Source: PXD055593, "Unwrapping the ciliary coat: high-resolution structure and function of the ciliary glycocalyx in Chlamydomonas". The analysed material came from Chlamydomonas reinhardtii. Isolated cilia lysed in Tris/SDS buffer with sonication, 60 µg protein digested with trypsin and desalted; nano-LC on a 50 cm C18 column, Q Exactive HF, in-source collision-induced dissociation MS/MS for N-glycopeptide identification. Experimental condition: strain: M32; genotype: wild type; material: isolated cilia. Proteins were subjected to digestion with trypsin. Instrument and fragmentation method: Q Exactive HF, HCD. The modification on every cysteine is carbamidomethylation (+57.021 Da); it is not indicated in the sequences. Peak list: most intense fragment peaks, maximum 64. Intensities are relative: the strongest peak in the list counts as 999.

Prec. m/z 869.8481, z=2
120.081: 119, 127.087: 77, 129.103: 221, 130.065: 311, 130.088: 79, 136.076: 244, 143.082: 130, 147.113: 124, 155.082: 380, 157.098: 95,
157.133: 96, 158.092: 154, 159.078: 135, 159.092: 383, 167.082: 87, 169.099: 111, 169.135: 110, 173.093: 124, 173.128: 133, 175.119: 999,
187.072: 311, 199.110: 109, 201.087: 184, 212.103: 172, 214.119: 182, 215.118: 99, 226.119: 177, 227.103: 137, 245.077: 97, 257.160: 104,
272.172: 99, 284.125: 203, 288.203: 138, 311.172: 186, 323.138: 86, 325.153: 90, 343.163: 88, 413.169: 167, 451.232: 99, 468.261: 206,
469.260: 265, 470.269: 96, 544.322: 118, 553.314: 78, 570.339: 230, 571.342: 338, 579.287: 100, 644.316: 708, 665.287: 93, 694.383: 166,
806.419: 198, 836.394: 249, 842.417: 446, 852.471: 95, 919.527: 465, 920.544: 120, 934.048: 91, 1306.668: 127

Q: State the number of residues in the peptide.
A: Residue count: 15.

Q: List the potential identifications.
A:
  PGEEDEMDAGEQFER (99%)

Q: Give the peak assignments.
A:
175.119 y1 +R
451.232 y3 +FE
579.287 y4 +Q
836.394 y7 +AGE
155.082 b2 +PG
284.125 b3 +E
413.169 b4 +E
158.092 y1-NH3
127.087 a2
120.081 imm(F)

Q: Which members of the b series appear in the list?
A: b2, b3 and b4.

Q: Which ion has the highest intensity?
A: The annotation at m/z 175.119 is y1, which stands for the last residue (R), charge 1+.